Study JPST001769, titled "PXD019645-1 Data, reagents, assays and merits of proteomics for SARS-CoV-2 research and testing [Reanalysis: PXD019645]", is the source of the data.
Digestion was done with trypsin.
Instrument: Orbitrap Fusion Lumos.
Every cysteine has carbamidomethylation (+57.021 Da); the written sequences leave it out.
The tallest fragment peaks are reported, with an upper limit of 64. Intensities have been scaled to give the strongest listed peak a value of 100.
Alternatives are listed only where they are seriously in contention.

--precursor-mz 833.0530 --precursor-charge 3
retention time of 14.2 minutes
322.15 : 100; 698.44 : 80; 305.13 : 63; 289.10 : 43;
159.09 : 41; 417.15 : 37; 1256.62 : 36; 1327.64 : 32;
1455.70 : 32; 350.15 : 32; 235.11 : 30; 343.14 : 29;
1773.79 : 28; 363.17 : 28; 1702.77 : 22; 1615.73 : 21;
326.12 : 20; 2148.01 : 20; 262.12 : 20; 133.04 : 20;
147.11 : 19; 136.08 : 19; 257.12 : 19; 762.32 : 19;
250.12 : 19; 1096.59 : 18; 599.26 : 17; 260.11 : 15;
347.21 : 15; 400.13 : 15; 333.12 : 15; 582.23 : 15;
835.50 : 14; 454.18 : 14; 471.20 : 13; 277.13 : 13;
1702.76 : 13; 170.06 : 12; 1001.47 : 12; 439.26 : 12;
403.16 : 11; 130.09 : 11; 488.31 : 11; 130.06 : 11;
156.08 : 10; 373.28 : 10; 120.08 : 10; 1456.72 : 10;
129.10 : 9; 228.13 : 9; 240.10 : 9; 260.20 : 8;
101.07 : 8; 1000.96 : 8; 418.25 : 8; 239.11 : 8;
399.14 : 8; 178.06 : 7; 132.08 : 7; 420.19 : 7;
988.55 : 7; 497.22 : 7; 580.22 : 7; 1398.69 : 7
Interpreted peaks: y1+ 147.11, y2+ 260.20, y3+ 373.28, y4+ 488.31, y6+ 698.44, y7+ 835.50, y9+ 1096.59, y10+ 1256.62, y11+ 1327.64, y12+ 1398.69, y13+ 1455.70, y14+ 1615.73, y15+ 1702.77, y16+ 1773.79, y19++ 1000.96, y20+ 2148.01, b2+ 350.15, b3+ 497.22, y1-H2O+ 129.10, y1-NH3+ 130.09, a2+ 322.15, int. GGL 228.13, int. TH 239.11, int. FGG 262.12, int. CGA 289.10, int. CTH 399.14, int. PLDL 439.26, immonium F 120.08, immonium C(cam) 133.04, immonium Y 136.08, immonium W 159.09, y19++ M+1 1001.47
Assignment: WYFGGLASCGAACCTHPLDLLK
Certainty: 0.99
Mods: only the fixed ones
Monoisotopic mass: 2496.1388 Da
Error: -0.7 ppm
Bonds covered: 16 of 21
Measured neutral mass: 2496.137 Da